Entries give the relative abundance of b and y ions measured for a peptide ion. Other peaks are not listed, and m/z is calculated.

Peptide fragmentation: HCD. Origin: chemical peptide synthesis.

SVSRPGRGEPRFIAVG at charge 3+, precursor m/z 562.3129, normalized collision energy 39
175.108 470 y2+
187.108 529 b2+
246.145 59 y3+
370.712 294 b7++
399.222 118 b8++
430.241 294 b4+
463.744 881 b9++
527.294 59 b5+
628.349 764 y12++
720.397 176 b13++
749.916 176 y14++
755.916 176 b14++
759.451 999 y7+
945.515 176 y9+

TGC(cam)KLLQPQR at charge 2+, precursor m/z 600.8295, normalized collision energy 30
159.076 50 b2+
175.119 420 y1+
319.107 340 b3+
400.230 849 y3+
441.780 240 y7++
447.202 210 b4+
521.795 440 y8++
528.289 519 y4+
550.306 170 y9++
560.286 450 b5+
641.373 999 y5+
673.370 300 b6+
754.457 999 y6+
801.429 310 b7+
882.552 400 y7+
1026.540 60 b9+

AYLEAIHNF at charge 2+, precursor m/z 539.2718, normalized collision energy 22
166.086 260 y1+
235.108 699 b2+
280.129 40 y2+
348.192 210 b3+
399.711 70 b7++
417.188 190 y3+
422.222 290 y7++
456.732 70 b8++
477.234 90 b4+
503.753 100 y8++
530.272 509 y4+
548.271 90 b5+
601.309 340 y5+
661.356 50 b6+
730.352 639 y6+
798.414 140 b7+
843.436 999 y7+
912.457 80 b8+
1006.499 30 y8+

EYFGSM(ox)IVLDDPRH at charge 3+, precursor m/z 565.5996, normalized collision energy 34
156.077 60 y1+
205.119 80 y3++
262.632 20 y4++
293.113 40 b2+
312.178 10 y2+
376.688 20 y6++
409.231 999 y3+
524.258 80 y4+
628.309 10 y11++
639.284 70 y5+
731.271 10 b6+
752.369 150 y6+
851.437 100 y7+
964.521 40 y8+

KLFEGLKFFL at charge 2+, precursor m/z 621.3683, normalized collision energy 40
132.102 307 y1+
242.186 692 b2+
279.170 999 y2+
389.255 384 b3+
482.287 154 b8++
518.297 231 b4+
554.334 615 y4+
557.321 461 y9++
575.319 692 b5+
688.403 768 b6+
724.439 154 y6+
816.498 384 b7+
853.482 154 y7+
963.566 231 b8+
1000.550 231 y8+

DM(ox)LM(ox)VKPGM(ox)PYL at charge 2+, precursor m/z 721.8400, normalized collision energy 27
132.102 20 y1+
263.070 749 b2+
295.165 140 y2+
376.154 380 b3+
392.218 999 y3+
523.189 509 b4+
526.235 150 b9++
539.253 30 y4+
574.761 80 b10++
590.809 90 y10++
622.258 340 b5+
656.293 80 b11++
664.327 10 y11++
693.328 360 y6+
750.352 30 b6+
821.423 350 y7+
847.405 10 b7+
904.427 20 b8+
920.491 230 y8+
1051.462 360 b9+
1067.526 200 y9+
1180.610 180 y10+

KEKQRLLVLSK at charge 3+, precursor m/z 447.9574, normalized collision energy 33
147.113 714 y1+
234.145 999 y2+
258.145 61 b2+
335.703 61 b5++
347.229 265 y3+
392.245 61 b6++
446.297 102 y4+
448.787 387 b7++
478.816 102 y8++
498.322 469 b8++
542.864 347 y9++
554.864 204 b9++
559.381 20 y5+
598.380 184 b10++
607.385 530 y10++
896.568 41 b7+
956.625 41 y8+
995.636 61 b8+

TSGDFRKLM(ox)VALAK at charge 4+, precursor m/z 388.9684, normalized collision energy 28
147.113 240 y1+
189.087 90 b2+
218.150 110 y2+
331.234 70 y3+
361.135 30 b4+
398.246 509 y10+++
402.271 90 y4+
436.588 30 y11+++
455.595 350 y12+++
484.606 999 y13+++
501.340 60 y5+
523.331 10 y9++
596.865 50 y10++
611.816 10 b11++
648.375 30 y6+
654.379 60 y11++
682.890 50 y12++